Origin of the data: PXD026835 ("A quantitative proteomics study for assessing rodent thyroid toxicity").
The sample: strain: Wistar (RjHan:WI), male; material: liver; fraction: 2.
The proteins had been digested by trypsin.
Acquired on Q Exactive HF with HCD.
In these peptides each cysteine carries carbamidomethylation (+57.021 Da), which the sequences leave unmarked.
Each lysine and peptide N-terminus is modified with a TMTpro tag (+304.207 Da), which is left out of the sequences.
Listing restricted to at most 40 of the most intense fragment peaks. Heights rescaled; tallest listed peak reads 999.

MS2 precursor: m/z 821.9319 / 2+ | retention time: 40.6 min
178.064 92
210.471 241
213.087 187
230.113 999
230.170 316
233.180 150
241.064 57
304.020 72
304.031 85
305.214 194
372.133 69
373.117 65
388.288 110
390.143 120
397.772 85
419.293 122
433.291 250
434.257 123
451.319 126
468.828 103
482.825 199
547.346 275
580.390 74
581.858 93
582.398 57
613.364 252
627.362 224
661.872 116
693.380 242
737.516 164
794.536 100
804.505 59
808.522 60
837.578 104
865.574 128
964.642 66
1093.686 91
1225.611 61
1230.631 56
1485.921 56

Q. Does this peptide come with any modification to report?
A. No, none.

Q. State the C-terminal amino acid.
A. N (asparagine).

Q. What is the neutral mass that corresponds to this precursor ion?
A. M = (m/z − 1.00728) × 2 = 1641.849 Da.

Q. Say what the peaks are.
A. 213.087 (y2-17), 230.113 (y2), 305.214 (intact tag), 372.133 (y3-18), 373.117 (y3-17), 390.143 (y3), 482.825 (b4^2+), 547.346 (b5^2+), 627.362 (b6^2+), 737.516 (b1), 794.536 (b2), 837.578 (a3), 865.574 (b3), 964.642 (b4), 1093.686 (b5)

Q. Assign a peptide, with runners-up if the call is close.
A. KGAVECCPN
Certainty: very strong, 99%
Close rivals: none

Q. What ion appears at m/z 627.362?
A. Peak m/z 627.362 -> b6^2+: the first 6 residues (KGAVEC), charge 2+.